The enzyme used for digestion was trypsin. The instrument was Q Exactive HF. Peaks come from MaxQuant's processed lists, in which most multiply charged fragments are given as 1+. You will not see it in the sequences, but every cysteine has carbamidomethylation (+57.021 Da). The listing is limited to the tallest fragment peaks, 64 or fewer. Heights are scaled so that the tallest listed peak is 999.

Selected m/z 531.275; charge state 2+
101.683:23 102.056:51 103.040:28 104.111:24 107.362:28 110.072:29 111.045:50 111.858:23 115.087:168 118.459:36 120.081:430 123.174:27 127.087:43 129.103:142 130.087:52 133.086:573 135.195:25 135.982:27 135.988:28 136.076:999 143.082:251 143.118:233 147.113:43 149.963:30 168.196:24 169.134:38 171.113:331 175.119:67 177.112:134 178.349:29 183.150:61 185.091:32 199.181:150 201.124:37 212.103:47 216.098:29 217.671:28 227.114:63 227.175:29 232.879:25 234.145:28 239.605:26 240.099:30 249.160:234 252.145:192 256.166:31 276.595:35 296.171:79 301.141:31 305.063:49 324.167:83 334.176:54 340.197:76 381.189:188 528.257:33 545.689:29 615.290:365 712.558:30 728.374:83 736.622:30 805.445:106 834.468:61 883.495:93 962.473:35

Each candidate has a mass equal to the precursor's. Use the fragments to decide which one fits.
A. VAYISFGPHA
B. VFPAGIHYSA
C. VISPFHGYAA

Best fit: A
b and y ions matched: 9 for A, 2 for B and 1 for C.

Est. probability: 99%
Peak labels: y_2 227.114 | y_3 324.167 | y_4 381.189 | y_5 528.257 | y_6 615.290 | y_7 728.374 | y_9 962.473 | b_2 171.113 | b_3 334.176 | a_2 143.118 | int. IS 201.124 | immonium H 110.072 | immonium F 120.081 | immonium Y 136.076